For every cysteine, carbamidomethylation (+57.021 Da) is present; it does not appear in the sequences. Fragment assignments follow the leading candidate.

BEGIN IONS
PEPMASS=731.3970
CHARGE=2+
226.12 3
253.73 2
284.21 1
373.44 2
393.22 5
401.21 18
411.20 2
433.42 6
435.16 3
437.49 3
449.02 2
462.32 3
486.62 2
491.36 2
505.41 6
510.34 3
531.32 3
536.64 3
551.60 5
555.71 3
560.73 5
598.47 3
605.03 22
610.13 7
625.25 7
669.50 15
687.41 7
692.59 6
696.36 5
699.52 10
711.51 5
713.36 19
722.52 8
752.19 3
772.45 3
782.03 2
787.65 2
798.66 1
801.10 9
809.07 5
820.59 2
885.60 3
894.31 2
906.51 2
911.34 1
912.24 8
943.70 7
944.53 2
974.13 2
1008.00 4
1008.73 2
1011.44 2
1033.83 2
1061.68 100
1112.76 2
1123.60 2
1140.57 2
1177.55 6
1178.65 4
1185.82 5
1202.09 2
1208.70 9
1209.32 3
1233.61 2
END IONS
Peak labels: 226.12 (a2); 393.22 (y3); 401.21 (b3); 531.32 (y10²⁺); 605.03 (y11²⁺); 699.52 (b6); 722.52 (parent-H2O²⁺); 1061.68 (y10); 1208.70 (y11)
Proposed peptides:
- (+26)-NIFPSNLVSAAFR 85%
- something unlisted 15%
Modifications: an acetaldehyde adduct on the N-terminus
Mass error: +1.3 ppm
Backbone bonds with an ion: 4 of 12
From protein: Neutral amino acid transporter B(0) (SLC1A5, Q15758)
Protein positions: 190-202
Organism: Homo sapiens

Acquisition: Species sampled: Homo sapiens. Conditions of this sample: strain: MCF-7; material: cells; extract: immunoprecipitate, in-gel trypsin digest. Digestion protease: trypsin. Fragment m/z values are accurate only to about 0.5.